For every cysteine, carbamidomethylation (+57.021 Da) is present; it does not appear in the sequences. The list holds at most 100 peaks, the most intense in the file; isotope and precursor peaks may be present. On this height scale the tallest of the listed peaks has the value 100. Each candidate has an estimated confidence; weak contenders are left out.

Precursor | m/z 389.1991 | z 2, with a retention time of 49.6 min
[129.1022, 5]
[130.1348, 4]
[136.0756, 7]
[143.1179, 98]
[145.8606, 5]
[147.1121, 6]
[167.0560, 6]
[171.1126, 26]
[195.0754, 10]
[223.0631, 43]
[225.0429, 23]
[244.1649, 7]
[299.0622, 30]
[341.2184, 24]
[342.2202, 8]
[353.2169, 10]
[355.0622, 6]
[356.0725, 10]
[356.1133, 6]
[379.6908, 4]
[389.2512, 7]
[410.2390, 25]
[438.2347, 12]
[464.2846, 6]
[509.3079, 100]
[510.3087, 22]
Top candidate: AVVS[+79.9663]PPK (very high, 99%)
PTMs: phosphorylation on S4; Chemical formula: C32H57N8O12P; Monoisotopic mass: 776.3834 Da; Precursor mass error: +0.4 ppm; Intensity explained: 63%; Backbone bonds with an ion: 4 of 6; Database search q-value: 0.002; Residues whose order the peaks leave open: A1-V2, V3-S4
Marked peaks: y1-H2O+ = 129.10 | a2+ = 143.12 | y1+ = 147.11 | b2+ = 171.11 | y2+ = 244.16 | y3+ = 341.22 | y3+ 13C = 342.22 | y4-H3PO4+ = 410.24 | y5-H3PO4+ = 509.31 | y5-H3PO4+ 13C = 510.31

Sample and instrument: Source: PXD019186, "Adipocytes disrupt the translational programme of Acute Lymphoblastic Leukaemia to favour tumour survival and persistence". organism=Homo sapiens. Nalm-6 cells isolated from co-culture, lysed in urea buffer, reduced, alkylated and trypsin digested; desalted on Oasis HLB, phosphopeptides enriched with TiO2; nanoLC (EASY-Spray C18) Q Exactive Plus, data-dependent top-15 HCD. The sample: strain: Nalm-6; material: leukaemia cells isolated from co-culture; health: acute lymphoblastic leukaemia; medium: RPMI 1640 with 10% FBS; extract: phosphopeptides (TiO2 enrichment). The sample was digested using trypsin. Fragmentation = HCD.